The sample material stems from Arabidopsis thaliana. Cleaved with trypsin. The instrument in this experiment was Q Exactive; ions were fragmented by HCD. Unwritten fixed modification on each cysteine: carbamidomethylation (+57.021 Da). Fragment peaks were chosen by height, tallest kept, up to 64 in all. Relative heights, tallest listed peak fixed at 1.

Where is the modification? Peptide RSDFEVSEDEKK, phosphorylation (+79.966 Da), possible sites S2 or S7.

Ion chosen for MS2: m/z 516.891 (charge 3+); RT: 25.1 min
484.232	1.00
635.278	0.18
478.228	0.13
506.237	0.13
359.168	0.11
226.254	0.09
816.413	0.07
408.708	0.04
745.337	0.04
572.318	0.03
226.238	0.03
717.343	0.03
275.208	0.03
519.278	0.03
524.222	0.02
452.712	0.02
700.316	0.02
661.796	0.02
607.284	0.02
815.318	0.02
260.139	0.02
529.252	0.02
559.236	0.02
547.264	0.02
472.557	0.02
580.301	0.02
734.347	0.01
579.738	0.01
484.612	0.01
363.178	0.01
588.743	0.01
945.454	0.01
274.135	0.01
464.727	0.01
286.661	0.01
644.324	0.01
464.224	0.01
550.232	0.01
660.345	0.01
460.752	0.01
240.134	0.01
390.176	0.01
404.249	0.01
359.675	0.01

S7 bears the modification, and the peptide is RSDFEVS[Phospho]EDEKK. Putting the modification on S7 matches b4 at 506.237, b5 at 635.278 and y6 at 815.318; putting it on S2 does not.

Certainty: confident, 99%
Assignments: 484.23 p-H3PO4+++, 635.28 b5, 506.24 b4, 359.17 b3, 816.41 y7-H3PO4, 408.71 y7-H3PO4++, 717.34 y6-H3PO4, 275.21 y2, 519.28 y4, 524.22 b9-H3PO4++, 607.28 a5, 815.32 y6, 734.35 b6, 588.74 b10-H3PO4++, 945.45 y8-H3PO4, 404.25 y3